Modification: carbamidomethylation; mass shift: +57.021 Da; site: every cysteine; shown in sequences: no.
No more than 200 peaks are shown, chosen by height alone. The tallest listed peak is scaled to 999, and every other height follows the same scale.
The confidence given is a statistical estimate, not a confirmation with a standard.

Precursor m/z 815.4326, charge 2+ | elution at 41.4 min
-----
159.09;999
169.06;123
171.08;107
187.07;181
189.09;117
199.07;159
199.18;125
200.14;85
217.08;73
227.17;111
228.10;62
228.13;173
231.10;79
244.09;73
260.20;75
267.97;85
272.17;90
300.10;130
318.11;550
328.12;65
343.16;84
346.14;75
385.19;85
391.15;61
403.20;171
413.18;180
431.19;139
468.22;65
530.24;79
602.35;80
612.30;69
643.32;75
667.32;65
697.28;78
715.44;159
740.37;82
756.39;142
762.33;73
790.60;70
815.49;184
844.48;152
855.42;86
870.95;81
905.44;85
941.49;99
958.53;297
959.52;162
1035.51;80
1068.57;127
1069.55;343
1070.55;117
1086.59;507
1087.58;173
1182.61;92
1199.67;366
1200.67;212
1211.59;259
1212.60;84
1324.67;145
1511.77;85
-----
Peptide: EGMLIQNELNDLLK, 0.99
Theoretical neutral mass: 1628.8444 Da; Backbone bonds with an ion: 9 of 13; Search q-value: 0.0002; Neutral mass: 1628.851 Da; Residues the ladder does not order: E1-G2, N10-L12, L13-K14
What each peak is:
- b3, 318.11
- y9, 1086.59
- y10, 1199.67
- y9-17, 1069.55
- y8, 958.53
- y10 13C, 1200.67
- b2, 187.07
- b4-18, 413.18
- LN internal, 228.13
- a4, 403.20
- y6, 715.44
- y7, 844.48
- b4, 431.19
- b3-18, 300.10
- y9-18, 1068.57
- LI-28 internal, 199.18
- b2-18, 169.06
- y9-17 13C, 1070.55
- LI internal, 227.17
- y8-17, 941.49
- LN-28 internal, 200.14
- LND internal, 343.16
- y5, 602.35
- y2, 260.20
- NE internal, 244.09
Likely co-fragmented peptide: ESFENLDVWINEIDKYSTNK/3 at m/z 815.40, with b2 217.08, y5 612.30, y7 855.42, y10 1211.59, y11 1324.67

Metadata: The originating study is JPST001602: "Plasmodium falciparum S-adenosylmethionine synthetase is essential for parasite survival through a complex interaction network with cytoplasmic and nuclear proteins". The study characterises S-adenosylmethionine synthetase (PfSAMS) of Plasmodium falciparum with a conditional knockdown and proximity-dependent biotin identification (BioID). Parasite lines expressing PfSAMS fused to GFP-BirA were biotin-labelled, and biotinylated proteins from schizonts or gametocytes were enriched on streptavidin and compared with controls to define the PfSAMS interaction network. Experimental condition: organism: Plasmodium falciparum; strain: NF54; extract: streptavidin pull-down of biotinylated proteins; method: nanoLC-MS/MS Orbitrap Exploris 480 DDA positive mode. Digestion: trypsin. How were the ions fragmented? By HCD.